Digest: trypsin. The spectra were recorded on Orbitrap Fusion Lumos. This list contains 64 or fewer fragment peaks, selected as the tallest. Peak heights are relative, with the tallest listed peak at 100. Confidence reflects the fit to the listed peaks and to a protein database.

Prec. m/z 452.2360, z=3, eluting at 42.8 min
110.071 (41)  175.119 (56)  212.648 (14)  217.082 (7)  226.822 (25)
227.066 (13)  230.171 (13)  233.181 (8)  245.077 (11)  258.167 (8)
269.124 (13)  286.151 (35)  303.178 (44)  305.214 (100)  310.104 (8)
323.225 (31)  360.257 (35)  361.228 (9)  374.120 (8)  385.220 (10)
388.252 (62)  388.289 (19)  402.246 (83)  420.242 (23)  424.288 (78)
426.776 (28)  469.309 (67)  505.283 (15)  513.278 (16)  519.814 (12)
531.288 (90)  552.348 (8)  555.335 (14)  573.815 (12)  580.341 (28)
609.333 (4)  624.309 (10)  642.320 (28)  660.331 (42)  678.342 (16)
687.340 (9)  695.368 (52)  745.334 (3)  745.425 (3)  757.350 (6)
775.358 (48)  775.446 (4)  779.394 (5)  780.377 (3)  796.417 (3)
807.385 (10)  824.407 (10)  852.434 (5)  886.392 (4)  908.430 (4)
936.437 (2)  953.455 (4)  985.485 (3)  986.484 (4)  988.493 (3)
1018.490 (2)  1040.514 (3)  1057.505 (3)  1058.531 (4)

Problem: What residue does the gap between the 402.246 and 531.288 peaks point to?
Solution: Observed 129.042, residue mass 129.043, matched to glutamate (E).

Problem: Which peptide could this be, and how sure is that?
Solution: [TMTpro]-FQDEEVQR (confidence 99%)

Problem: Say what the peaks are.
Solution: y1 at 175.119, internal DE-CO at 217.082, internal DE-H2O at 227.066, internal DE at 245.077, y2-NH3 at 286.151, y2 at 303.178, tag ion at 305.214, internal DEE at 374.120, y3-NH3 at 385.220, y3 at 402.246, a1 at 424.288, y4-H2O at 513.278, y4 at 531.288, a2 at 552.348, b2 at 580.341, y5-H2O at 642.320, y5 at 660.331, b3-NH3 at 678.342, b3 at 695.368, y6-H2O at 757.350, y6 at 775.358, a4 at 796.417, b4-NH3 at 807.385, b4 at 824.407, y7-NH3 at 886.392, b5 at 953.455

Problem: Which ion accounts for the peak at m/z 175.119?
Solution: m/z 175.119: y1, the last residue (R), charge 1+.